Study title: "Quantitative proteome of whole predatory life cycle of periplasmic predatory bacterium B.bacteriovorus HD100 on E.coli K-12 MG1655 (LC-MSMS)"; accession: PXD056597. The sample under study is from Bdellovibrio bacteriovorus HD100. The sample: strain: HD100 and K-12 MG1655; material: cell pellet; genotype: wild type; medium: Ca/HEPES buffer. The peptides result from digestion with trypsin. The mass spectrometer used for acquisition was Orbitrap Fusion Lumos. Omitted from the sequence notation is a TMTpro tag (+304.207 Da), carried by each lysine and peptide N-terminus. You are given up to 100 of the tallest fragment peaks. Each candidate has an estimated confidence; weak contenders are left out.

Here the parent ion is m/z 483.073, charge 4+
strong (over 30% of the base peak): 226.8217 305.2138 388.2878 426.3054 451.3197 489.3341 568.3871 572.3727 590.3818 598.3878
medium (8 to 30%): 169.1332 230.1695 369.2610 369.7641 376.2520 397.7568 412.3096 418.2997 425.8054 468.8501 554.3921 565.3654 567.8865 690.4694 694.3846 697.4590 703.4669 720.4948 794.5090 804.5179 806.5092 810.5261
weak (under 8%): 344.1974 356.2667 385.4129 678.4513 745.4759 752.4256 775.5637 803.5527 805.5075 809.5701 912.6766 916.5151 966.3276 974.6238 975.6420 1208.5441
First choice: LATLKPVFK
Estimated confidence: 0.99
PTMs: only the fixed ones | Chemical formula: C74[13C]21H160N14[15N]6O20 | Calculated mass: 1928.2644 Da | Intensity explained: 49% | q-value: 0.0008 | Species: Bdellovibrio bacteriovorus | Observed mass: 1928.263 Da | Stretches of unproven order: none
Marked peaks:
* 305.2138 = whole tag
* 344.1974 = int PVF
* 397.7568 = y4++
* 418.2997 = b1
* 451.3197 = y1
* 489.3341 = b2
* 568.3871 = b5++
* 572.3727 = b3-H2O
* 590.3818 = b3
* 598.3878 = y2
* 697.4590 = y3
* 703.4669 = b4
* 794.5090 = y4